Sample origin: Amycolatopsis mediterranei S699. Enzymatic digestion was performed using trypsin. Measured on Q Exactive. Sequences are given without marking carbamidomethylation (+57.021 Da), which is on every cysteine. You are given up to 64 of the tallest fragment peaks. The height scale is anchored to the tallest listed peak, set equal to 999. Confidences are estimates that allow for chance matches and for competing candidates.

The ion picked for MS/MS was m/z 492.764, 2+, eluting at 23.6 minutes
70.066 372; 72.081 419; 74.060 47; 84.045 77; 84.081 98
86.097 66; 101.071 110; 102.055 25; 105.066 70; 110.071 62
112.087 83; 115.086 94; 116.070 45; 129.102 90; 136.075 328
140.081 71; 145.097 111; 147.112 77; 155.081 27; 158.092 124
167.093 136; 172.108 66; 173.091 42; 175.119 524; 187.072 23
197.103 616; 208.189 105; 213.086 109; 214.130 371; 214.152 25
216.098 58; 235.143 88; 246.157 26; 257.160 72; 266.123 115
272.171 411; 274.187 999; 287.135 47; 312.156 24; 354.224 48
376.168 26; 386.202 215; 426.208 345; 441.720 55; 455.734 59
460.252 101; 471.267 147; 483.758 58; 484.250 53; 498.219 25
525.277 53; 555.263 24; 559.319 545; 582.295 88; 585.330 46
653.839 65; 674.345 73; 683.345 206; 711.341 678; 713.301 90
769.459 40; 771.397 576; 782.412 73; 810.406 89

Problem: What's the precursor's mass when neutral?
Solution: The calculation (m/z − 1.00728) × 2 returns 983.513 Da.

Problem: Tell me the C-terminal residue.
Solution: The residue is arginine (R).

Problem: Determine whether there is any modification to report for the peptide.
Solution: Modifications to report: none.

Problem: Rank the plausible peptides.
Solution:
  GRPDVGEVR (0.99)

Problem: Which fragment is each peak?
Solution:
immonium P: 70.066
immonium V: 72.081
immonium E-H2O: 84.045
immonium E: 102.055
immonium R-NH3: 112.087
y1-NH3: 158.092
y1: 175.119
int. GE: 187.072
b2-NH3: 197.103
int. PD: 213.086
b2: 214.130
y2-NH3: 257.160
y2: 274.187
int. PDV: 312.156
y7^2: 386.202
b4: 426.208
y4: 460.252
p-H2O^2: 483.758
p-NH3^2: 484.250
int. PDVGE: 498.219
b5: 525.277
y5: 559.319
b6: 582.295
y6: 674.345
a7: 683.345
b7: 711.341
y7: 771.397
a8: 782.412
b8: 810.406

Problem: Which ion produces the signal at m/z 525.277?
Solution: The signal at m/z 525.277 corresponds to b5, namely the first 5 residues (GRPDV), charge 1+.

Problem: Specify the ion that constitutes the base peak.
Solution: m/z 274.187, ion y2, the last 2 residues (VR), charge 1+.

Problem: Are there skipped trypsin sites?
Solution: No.